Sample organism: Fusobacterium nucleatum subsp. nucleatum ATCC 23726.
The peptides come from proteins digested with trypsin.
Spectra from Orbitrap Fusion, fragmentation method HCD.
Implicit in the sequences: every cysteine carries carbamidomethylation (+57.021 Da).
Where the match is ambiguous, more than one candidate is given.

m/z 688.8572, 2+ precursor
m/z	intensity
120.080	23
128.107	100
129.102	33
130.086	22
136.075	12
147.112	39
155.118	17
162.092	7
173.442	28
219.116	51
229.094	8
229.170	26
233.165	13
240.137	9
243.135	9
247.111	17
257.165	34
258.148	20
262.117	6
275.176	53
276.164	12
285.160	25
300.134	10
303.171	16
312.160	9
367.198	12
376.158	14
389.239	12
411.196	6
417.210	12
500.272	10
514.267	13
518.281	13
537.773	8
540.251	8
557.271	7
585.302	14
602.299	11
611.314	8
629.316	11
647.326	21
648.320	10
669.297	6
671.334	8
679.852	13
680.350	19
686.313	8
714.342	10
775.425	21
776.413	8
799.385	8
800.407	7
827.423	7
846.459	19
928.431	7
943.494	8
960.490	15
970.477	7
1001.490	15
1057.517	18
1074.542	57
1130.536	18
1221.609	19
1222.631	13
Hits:
1) [Acetyl]-IFNNAKEELEK (confidence 0.85)
Molecular formula: C61H97N15O21
Calculated monoisotopic mass: 1375.6983 Da
Precursor error: +1.1 ppm
Matched intensity: 60%
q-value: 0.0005
Protein: 2-hydroxyglutaryl-CoA dehydratase D-component (hgdB, D5RC19)
Location: 142-152
Taxon: Fusobacterium nucleatum
Neutral mass: 1375.700 Da
Assignments: [(128.107, "a1"), (1074.542, "y9"), (275.176, "a2"), (147.112, "y1"), (129.102, "y1-H2O"), (285.160, "b2-H2O"), (120.080, "imm F"), (130.086, "y1-NH3"), (775.425, "y6"), (647.326, "y5"), (258.148, "y2-H2O"), (1221.609, "y10"), (846.459, "y7"), (680.350, "prec-NH3^2"), (1057.517, "y9-NH3"), (303.171, "b2"), (960.490, "y8"), (376.158, "internal-FNN"), (679.852, "prec-H2O^2"), (518.281, "y4"), (417.210, "b3"), (389.239, "y3"), (629.316, "y5-H2O"), (602.299, "b5"), (500.272, "y4-H2O"), (243.135, "internal-EL"), (537.773, "y9^2"), (229.094, "internal-NN"), (611.314, "y10^2"), (970.477, "b8-H2O"), (262.117, "internal-FN")]